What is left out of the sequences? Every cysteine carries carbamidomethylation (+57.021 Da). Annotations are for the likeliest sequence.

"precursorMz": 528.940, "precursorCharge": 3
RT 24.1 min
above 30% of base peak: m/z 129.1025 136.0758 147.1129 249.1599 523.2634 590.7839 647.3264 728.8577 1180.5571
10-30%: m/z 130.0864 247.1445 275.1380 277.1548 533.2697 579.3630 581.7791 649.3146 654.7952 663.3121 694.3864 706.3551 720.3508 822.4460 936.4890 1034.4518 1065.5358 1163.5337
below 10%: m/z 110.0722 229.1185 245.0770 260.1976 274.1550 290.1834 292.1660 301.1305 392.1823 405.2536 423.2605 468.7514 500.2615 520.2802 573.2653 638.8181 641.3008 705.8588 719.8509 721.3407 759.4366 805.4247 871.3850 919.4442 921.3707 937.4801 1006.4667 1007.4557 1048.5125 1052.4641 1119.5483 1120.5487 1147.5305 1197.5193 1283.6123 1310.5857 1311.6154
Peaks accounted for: 129.1025 y1-H2O+; 728.8577 y11++; 647.3264 y10++; 136.0758 immonium Y; 249.1599 int(YI-CO); 1180.5571 y9+; 147.1129 y1+; 523.2634 prec-NH3+++; 590.7839 y9++; 130.0864 y1-NH3+; 533.2697 y8++; 649.3146 b5+; 579.3630 y4+; 663.3121 b10++; 581.7791 b9++; 694.3864 y5+; 720.3508 y11-NH3++; 275.1380 b2-NH3+; 1163.5337 y9-NH3+; 1065.5358 y8+; 936.4890 y7+; 277.1548 int(YI); 822.4460 y6+; 654.7952 b10-NH3++; 573.2653 b9-NH3++; 520.2802 b4+; 292.1660 b2+; 468.7514 y7++; 638.8181 y10-NH3++; 405.2536 b3+; 290.1834 y4++; 229.1185 int(ID); 392.1823 int(YID); 260.1976 y2+; 274.1550 b2-H2O+; 719.8509 b11++; 423.2605 y3+; 805.4247 y6-NH3+; 245.0770 int(DE); 1048.5125 y8-NH3+
Hits: {"KYIDENQDRYIK": "firm, 99%"}
PTMs: none
Calculated monoisotopic mass: 1583.7944 Da
Intensity explained: 82%
Observed mass: 1583.798 Da

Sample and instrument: Sample origin: Homo sapiens. Fragmentation mode: HCD.